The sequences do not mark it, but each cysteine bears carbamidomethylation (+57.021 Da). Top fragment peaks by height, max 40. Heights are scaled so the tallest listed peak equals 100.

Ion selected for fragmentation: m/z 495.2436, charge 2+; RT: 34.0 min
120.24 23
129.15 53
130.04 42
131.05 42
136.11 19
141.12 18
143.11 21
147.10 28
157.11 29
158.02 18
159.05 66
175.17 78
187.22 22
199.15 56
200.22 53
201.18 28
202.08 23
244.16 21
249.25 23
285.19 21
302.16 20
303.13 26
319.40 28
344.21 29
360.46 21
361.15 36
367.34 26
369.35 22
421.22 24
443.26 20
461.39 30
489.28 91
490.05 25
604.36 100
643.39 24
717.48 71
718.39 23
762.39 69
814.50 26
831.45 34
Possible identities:
  ASNLDQWR, probability 0.99
Mods: none | Mass error: +0.0 ppm | Explained intensity: 39% | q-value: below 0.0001 | Source protein: Glyoxalase II, GloB (MSMEI_1296, I7FXY9) | Location: 233-240
Assigned peaks: 131.05 (a2), 141.12 (b2-H2O), 157.11 (y1-H2O), 175.17 (y1), 344.21 (y2-NH3), 361.15 (y2), 489.28 (y3), 604.36 (y4), 717.48 (y5), 718.39 (y5 isotope), 831.45 (y6)

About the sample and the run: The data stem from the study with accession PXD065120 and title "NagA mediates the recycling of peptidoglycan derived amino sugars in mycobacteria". The sample was taken from Mycolicibacterium smegmatis. Conditions of this sample: material: whole cells; medium: Middlebrook 7H9; time: mid-exponential phase (OD600 0.8); genotype: wild type. Protein digestion was performed with trypsin. The spectra were recorded on Orbitrap Fusion. Fragment tolerance: 0.5 m/z.